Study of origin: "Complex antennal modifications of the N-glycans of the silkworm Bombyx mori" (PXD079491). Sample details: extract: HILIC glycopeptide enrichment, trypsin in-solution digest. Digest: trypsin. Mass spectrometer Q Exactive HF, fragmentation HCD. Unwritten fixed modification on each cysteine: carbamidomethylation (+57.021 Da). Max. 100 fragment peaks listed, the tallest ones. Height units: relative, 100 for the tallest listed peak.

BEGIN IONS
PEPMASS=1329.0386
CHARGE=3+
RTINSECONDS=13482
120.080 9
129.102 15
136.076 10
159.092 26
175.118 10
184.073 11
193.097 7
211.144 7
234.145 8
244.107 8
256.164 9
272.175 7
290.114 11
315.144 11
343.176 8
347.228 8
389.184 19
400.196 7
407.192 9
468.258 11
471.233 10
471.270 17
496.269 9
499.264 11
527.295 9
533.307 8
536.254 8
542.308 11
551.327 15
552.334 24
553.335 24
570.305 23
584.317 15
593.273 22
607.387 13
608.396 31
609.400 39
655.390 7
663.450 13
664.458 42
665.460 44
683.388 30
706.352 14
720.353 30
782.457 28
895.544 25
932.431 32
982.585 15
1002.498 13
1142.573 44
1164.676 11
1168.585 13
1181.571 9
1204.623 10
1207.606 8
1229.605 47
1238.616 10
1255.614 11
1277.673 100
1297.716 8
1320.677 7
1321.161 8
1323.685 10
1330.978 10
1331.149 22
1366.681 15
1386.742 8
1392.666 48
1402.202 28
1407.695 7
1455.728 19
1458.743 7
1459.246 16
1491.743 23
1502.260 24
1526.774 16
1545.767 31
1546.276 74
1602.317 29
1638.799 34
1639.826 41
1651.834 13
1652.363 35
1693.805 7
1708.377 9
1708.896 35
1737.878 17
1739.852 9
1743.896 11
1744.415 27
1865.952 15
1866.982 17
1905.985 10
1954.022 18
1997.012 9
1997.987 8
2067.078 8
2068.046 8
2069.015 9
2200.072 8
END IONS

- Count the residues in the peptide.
  36 residues.

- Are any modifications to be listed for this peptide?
  No, there is none to report.

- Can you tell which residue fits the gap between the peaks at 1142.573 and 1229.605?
  The interval measures 87.032 and matches serine (S), residue mass 87.032.

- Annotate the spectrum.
  y1+ +R at 175.118 | y6+ at 720.353 | y8+ +PD at 932.431 | y10+ +PI at 1142.573 | y11+ +S at 1229.605 | y12+ +Y at 1392.666 | y13+ +V at 1491.743 | y14+ +F at 1638.799 | y15+ +V at 1737.878 | y16+ +K at 1865.952 | y17+ +M at 1997.012 | y18+ +A at 2068.046 | y20++ +YM at 1181.571 | y22++ +WI at 1331.149 | y23++ +A at 1366.681 | y24++ +A at 1402.202 | y25++ +L at 1458.743 | y26++ +S at 1502.260 | y27++ +S at 1545.767 | y28++ +L at 1602.317 | y29++ +V at 1651.834 | y30++ +L at 1708.377 | y31++ +A at 1743.896 | b3+ +GVV at 256.164 | b5+ +GW at 499.264 | b6+ +A at 570.305 | b7+ +L at 683.388 | b8+ +V at 782.457 | b9+ +L at 895.544 | b10+ +S at 982.585 | b35++ at 1905.985 | b12-H2O+ at 1164.676 | a2+ at 129.102 | a5+ at 471.270 | a6+ at 542.308 | a7+ at 655.390 | int(PI) at 211.144 | int(GW) at 244.107 | int(GWA) at 315.144 | int(VGW) at 343.176 | F immonium at 120.080 | Y immonium at 136.076 | W immonium at 159.092 | y25++ 13C at 1459.246 | y27++ 13C at 1546.276

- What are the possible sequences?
  GVVGWALVLSSLAAWIYMAMKVFVYSPIPDSLSEER
Chance of being right: 99%
Next best: nothing close

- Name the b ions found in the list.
  b3, b5, b6, b7, b8, b9, b10 and b35.